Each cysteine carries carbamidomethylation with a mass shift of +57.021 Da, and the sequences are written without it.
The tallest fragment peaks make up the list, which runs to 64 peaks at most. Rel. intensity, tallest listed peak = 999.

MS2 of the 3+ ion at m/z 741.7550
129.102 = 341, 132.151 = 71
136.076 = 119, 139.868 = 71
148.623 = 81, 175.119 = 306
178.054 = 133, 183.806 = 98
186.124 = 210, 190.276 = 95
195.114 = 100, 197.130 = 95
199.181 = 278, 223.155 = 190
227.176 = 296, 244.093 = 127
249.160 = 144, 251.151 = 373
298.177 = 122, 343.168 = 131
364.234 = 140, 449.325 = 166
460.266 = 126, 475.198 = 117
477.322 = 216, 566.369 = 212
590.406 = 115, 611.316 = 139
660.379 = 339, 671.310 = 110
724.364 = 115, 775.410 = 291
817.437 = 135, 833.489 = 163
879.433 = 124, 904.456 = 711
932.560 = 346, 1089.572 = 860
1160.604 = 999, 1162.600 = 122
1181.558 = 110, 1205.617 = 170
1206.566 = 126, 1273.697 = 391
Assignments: 175.12: y1, 186.12: internal GK, 199.18: a2, 223.16: internal IH-28, 227.18: b2, 251.15: internal IH, 364.23: internal LIH, 449.33: a4, 460.27: y3, 477.32: b4, 590.41: b5, 660.38: y5, 775.41: y6, 817.44: y15(2+), 833.49: b8-18, 904.46: y7, 932.56: b9-18, 1089.57: y9, 1160.60: y10, 1273.70: y11
Best hit: ILIHISSSVIAGKEDTVVWR
Reliability: 99%
Chemical formula: C101H167N27O29 | Monoisotopic mass: 2222.2423 Da | Precursor mass error: +0.4 ppm | Matched intensity: 68% | Source protein: Inactive protein-arginine deiminase type-6 (Padi6, Q8K3V4) | Position in protein: 48-67 | Measured neutral mass: 2222.243 Da | Order not shown by the fragments: I3-H4, S6-V9, G12-K13, T16-V17, V18-W19

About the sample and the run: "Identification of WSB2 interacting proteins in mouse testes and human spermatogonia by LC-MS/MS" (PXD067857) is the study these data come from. Species in the dataset: Homo sapiens and Mus musculus. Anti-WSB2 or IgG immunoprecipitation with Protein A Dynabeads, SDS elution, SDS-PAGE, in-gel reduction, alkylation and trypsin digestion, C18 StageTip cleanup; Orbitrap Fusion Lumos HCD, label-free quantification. Recorded for this sample: material: spermatogonia cell line lysate; treatment: control IgG pull-down. The digesting enzyme was trypsin. Instrument of acquisition: Orbitrap Fusion Lumos. Peaks come from MaxQuant's processed lists, in which most multiply charged fragments are given as 1+.